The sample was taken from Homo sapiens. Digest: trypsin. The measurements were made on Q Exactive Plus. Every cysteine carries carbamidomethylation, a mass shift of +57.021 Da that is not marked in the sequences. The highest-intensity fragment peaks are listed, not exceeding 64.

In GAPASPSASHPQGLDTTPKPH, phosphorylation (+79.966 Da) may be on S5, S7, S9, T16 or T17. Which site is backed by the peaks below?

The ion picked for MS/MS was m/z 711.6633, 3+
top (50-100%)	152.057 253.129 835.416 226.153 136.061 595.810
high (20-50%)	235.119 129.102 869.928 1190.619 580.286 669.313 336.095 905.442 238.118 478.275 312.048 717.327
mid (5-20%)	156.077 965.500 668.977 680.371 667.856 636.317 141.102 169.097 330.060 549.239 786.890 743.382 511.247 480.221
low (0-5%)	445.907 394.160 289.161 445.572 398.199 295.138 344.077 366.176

The site is S5, that is, GAPAS[Phospho]PSASHPQGLDTTPKPH. The assignment to S5 agrees with y15 2+ at 786.890 and y16 2+ at 835.416, while the assignment to S7 does not. Putting the modification on S5 matches y14 2+ at 743.382, y15 2+ at 786.890 and y16 2+ at 835.416; putting it on S9 does not. Putting the modification on S5 matches y11 2+ at 595.810, y16 2+ at 835.416 and y11 at 1190.619; putting it on T16 does not.

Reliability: very strong
Peak identities:
156.077	y1
253.129	y2
478.275	y4
680.371	y6
398.199	y7 2+
965.500	y9
1190.619	y11
595.810	y11 2+
743.382	y14 2+
786.890	y15 2+
835.416	y16 2+
668.977	y19 3+
235.119	y2-H2O
869.928	y17-H3PO4 2+
905.442	y18-H3PO4 2+
366.176	b5-H3PO4
141.102	int(AP-CO)
169.097	int(AP)
226.153	int(PK)
336.095	int(PAS[Phospho])
480.221	int(PSASH)
511.247	int(PQGLD)
669.313	y19 3+ 13C